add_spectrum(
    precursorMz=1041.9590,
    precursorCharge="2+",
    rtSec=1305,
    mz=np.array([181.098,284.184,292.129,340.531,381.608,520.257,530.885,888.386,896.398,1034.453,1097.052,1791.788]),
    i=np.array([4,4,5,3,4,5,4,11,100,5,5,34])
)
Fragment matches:
ion	m/z
b2+	292.129
y4+	520.257
y16++	896.398
y16+	1791.788
Putative peptide: YQPGSSSVQDNREDMNQK - 60%

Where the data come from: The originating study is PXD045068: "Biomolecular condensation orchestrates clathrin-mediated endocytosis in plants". Organism of origin: Arabidopsis thaliana. Conditions of this sample: strain: PSB-D; material: cell suspension culture. The protease used was trypsin. The peptides were measured on Q Exactive.